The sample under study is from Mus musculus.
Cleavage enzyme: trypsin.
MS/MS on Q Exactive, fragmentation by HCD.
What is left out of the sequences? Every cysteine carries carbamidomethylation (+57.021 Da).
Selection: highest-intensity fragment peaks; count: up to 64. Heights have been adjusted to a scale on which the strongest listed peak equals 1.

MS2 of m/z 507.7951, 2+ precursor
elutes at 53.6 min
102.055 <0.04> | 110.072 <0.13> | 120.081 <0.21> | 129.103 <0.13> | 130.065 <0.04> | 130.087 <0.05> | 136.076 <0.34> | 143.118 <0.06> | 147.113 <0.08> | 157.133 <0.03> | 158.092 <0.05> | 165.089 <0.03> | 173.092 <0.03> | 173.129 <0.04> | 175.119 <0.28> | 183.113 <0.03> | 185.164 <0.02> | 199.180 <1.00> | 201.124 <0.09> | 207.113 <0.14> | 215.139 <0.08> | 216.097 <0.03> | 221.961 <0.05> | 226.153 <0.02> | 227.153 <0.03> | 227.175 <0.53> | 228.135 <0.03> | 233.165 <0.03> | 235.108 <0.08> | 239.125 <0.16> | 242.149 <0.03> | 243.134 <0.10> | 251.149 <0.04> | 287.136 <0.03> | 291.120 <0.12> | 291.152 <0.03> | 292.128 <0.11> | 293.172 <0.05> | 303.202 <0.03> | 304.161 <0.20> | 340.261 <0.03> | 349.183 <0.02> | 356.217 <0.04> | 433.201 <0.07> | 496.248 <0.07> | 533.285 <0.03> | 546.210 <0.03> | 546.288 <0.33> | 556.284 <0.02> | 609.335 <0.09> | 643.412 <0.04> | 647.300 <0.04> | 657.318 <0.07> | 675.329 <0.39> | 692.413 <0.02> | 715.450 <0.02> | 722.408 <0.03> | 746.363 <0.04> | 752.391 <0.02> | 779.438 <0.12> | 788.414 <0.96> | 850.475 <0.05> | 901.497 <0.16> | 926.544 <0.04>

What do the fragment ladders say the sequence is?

Precursor m/z 507.7951, charge 2+, neutral mass 1013.576 Da.

Beginning at water plus a proton (19.018), read the y ions from the C-terminus:
y1 175.119: +156.101 = R
y2 304.161: +129.042 = E
y3 433.201: +129.040 = E
y4 546.288: +113.087 = L/I
y5 675.329: +129.041 = E
y6 788.414: +113.085 = L/I
y7 901.497: +113.083 = L/I
Remainder from the last y ion to MH+: 113.09 = L/I

The b series is read from the N-terminus and starts from a proton (1.007):
b2 227.175: +226.168 = tentatively L/I + L/I
b3 340.261: +113.086 = L/I

Calculated mass 1013.576 Da; matched peptide LLLELEER. Note that the steps do not separate L from I.

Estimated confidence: high
Matched peaks: 175.119 y1 | 304.161 y2 | 433.201 y3 | 546.288 y4 | 675.329 y5 | 788.414 y6 | 901.497 y7 | 227.175 b2 | 340.261 b3 | 158.092 y1-17 | 287.136 y2-17 | 657.318 y5-18 | 199.180 a2 | 215.139 internal LE-28 | 243.134 internal LE | 356.217 internal LLE | 102.055 immonium E